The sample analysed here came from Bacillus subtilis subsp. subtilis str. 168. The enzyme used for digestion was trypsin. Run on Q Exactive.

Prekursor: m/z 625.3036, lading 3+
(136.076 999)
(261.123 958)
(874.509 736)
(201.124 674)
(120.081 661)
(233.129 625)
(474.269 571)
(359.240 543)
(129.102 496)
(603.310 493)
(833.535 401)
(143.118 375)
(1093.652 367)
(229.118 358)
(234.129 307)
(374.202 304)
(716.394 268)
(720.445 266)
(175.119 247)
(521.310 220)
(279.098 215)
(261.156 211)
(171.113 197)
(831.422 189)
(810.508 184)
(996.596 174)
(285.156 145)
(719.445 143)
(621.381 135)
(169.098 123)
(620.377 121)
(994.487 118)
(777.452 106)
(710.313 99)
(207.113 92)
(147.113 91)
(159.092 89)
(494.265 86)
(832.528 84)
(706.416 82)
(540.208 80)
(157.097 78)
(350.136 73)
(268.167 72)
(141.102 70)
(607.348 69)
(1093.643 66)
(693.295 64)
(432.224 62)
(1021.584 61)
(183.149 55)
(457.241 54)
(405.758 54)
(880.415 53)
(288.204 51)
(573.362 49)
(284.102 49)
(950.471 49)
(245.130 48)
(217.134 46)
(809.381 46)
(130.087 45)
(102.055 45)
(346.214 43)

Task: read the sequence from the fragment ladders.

For the precursor at m/z 625.3036 in charge state 3+, the neutral mass is 1872.889 Da.

Start at 19.018 (water plus a proton) and follow the y series from the C-terminus:
y1 175.119: +156.101 = R
y2 288.204: +113.085 = L/I
y3 359.240: +71.036 = A
y4 474.269: +115.029 = maybe D
y5 603.310: +129.041 = E
y6 716.394: +113.084 = L/I
y7 831.422: +115.028 = D
y8 994.487: +163.065 = Y
Difference between MH+ and the last y ion: 879.41 = a gap (residues unknown)

b series, read from the N-terminus, beginning at a proton (1.007):
b2 171.113: +170.106 = tentatively A + V, or G + L/I, order unknown
b3 285.156: +114.043 = N
b4 432.224: +147.068 = F
b6 710.313: +278.089 = tentatively D + Y, or F + M, or M + M(+15.99), order unknown
b7 809.381: +99.068 = V
b8 880.415: +71.034 = A

From these steps alone: {170.106}NF{278.089}VAYDLE{115.029}ALR. Read L as L or I.

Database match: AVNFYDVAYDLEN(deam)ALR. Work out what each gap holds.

170.106 = AV (calculated 170.106)
278.089 = YD (calculated 278.090)
115.029 = N(deam) (calculated 115.027)
Peptide mass: 1872.889 Da (calculated).

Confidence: very high
Annotation: immonium E (102.055); immonium F (120.081); immonium Y (136.076); a2 (143.118); b2 (171.113); y1 (175.119); b3 (285.156); y2 (288.204); int. AYD (350.136); y3 (359.240); b4 (432.224); y4-NH3 (457.241); y4 (474.269); int. NFYD (540.208); y5 (603.310); b6-NH3 (693.295); b6 (710.313); y6 (716.394); b7 (809.381); y7 (831.422); b8 (880.415); y8 (994.487)